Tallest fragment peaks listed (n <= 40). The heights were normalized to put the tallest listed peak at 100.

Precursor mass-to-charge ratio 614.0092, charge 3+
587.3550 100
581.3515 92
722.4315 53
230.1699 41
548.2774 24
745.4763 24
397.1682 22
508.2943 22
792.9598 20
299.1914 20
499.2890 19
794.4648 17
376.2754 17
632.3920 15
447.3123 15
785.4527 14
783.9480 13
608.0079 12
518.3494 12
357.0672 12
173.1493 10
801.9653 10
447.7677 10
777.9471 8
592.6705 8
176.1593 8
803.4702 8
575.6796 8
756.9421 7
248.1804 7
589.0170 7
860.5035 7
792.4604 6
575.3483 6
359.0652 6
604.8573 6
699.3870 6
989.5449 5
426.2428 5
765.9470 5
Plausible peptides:
- [+229.1629]-S[+79.9663]PK[+229.1629]EDINAAK[+229.1629] (99%)
Mods: a TMT 6/10/11-plex tag on the N-terminus, phosphorylation on S1, a TMT 6/10/11-plex tag on K3 and a TMT 6/10/11-plex tag on K10
Theoretical neutral mass: 1839.0112 Da
Mass error: -2.9 ppm
Bonds covered: 8 of 9
Neutral mass: 1839.006 Da
Stretches of unproven order: P2-K3
Peak assignments:
| m/z | ion |
|---|---|
| 230.1699 | intact tag |
| 376.2754 | y1 |
| 397.1682 | b1 |
| 426.2428 | b3++ |
| 447.3123 | y2 |
| 499.2890 | b5-H3PO4++ |
| 518.3494 | y3 |
| 548.2774 | b5++ |
| 581.3515 | p-H3PO4+++ |
| 608.0079 | p-H2O+++ |
| 632.3920 | y4 |
| 699.3870 | internal PK[+229.1629]ED |
| 722.4315 | y9++ |
| 745.4763 | y5 |
| 860.5035 | y6 |
| 989.5449 | y7 |

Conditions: In terms of species, the sample is from Mus musculus. Recorded for this sample: strain: C57BL/6J; material: quadriceps muscle; extract: TiO2 phosphopeptide enrichment (acetyl-lysine flow-through); sex: male; mixed groups: young, aged, aged + Corylin, pooled reference. For digestion, trypsin was used. Spectra were acquired on Orbitrap Fusion Lumos.